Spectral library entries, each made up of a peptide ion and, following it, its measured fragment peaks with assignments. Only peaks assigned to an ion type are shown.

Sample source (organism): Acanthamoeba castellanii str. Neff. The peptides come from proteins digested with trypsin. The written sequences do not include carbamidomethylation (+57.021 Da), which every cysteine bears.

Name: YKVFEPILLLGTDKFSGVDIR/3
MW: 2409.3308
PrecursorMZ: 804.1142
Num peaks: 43
120.0811 7 imm. F
136.0758 17 imm. Y
175.1190 7 y1
183.1494 9 internal PI-CO
211.1442 8 internal PI
219.1492 6 internal VF-CO
227.1756 2 internal IL
244.1296 2 internal DK
247.1443 13 internal VF
249.1242 2 internal FE-CO
275.1389 7 b2-NH3
277.1181 4 internal FE
288.2029 82 y2
292.1653 39 b2
324.2278 13 internal PIL
373.2246 6 b3-H2O
376.1884 4 internal VFE
391.2343 30 b3
403.2347 7 y3
437.3111 10 internal PILL
487.2571 3 internal FEPI
504.2832 3 internal KVFE
538.3007 3 b4
550.3972 4 internal PILLL
559.3210 4 y5
646.3539 11 y6
667.3456 10 b5
793.4202 15 y7
863.9930 3 y16-NH3^2
921.5156 19 y8
1010.5599 6 y18^2
1036.5479 5 y9
1103.6416 6 b9
1137.5920 6 y10
1194.6134 70 y11
1307.7006 40 y12
1420.7800 28 y13
1533.8770 22 y14
1855.0217 14 y17-H2O
1873.0454 26 y17
2020.1119 80 y18
2119.1794 100 y19
2247.2737 14 y20
ID confidence: 99%